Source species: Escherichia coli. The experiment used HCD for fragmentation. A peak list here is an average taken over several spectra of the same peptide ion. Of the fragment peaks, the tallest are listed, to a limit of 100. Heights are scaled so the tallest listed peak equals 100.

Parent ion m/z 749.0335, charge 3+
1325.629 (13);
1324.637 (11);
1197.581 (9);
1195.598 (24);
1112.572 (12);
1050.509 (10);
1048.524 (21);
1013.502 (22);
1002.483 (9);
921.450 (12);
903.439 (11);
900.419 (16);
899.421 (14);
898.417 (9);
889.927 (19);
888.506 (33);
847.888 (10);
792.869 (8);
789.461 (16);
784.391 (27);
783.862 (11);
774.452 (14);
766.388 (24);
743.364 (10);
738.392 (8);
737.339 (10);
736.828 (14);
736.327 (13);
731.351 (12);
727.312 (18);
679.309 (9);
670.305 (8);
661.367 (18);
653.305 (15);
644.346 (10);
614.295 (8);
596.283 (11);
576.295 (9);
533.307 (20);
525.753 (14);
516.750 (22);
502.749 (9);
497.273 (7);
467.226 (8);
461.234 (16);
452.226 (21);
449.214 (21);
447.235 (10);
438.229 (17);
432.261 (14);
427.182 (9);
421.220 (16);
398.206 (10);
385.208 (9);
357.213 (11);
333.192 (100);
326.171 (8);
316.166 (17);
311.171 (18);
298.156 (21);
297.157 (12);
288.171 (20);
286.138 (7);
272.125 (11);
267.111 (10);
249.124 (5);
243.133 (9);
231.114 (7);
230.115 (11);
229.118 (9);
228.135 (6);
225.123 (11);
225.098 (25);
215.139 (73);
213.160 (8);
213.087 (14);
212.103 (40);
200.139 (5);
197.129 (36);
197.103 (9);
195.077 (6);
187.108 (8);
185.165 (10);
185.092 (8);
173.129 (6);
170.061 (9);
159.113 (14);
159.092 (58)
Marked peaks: {"333.192": "y2 +WK", "432.261": "y3 +V", "533.307": "y4 +T", "661.367": "y5 +Q", "774.452": "y6 +I", "888.506": "y7 +N", "1048.524": "y8 +C[Carbamidomethyl]", "1195.598": "y9 +F", "1324.637": "y10 +E", "731.351": "y11++ +H", "889.927": "y14++ +FGL", "243.133": "b2 +EL", "467.226": "b4 +SH", "614.295": "b5 +F", "784.391": "b7 +GL", "921.450": "b8 +H", "461.234": "b8++", "1050.509": "b9 +E", "525.753": "b9++", "1197.581": "b10 +F", "679.309": "b11++ +C[Carbamidomethyl]", "736.327": "b12++ +N", "792.869": "b13++ +I", "316.166": "y2-NH3", "644.346": "y5-NH3", "225.123": "b2-H2O", "449.214": "b4-H2O", "596.283": "b5-H2O", "653.305": "b6-H2O", "766.388": "b7-H2O", "903.439": "b8-H2O", "452.226": "b8-H2O++", "516.750": "b9-H2O++", "670.305": "b11-H2O++", "727.312": "b12-H2O++", "783.862": "b13-H2O++", "847.888": "b14-H2O++", "898.417": "b15-H2O++", "215.139": "a2", "743.364": "prec-NH3+++", "197.103": "internal SH-CO", "200.139": "internal NI-CO", "212.103": "internal QT-H2O", "225.098": "internal SH", "228.135": "internal NI", "230.115": "internal QT", "267.111": "internal HE", "159.092": "imm. W", "736.828": "b12++ M+1", "737.339": "b12++ M+2", "1325.629": "y10 M+1"}
Peptide: ELSHFGLHEFC[Carbamidomethyl]NIQTVWK (confidence 0.99)
Explained intensity: 68%
Source protein: Succinate semialdehyde dehydrogenase [NAD(P)+] Sad (sad, P76149)
Position in protein: 442-459
Organism: Escherichia coli
Residues the ladder does not order: E1-L2, S3-H4, G6-L7, W17-K18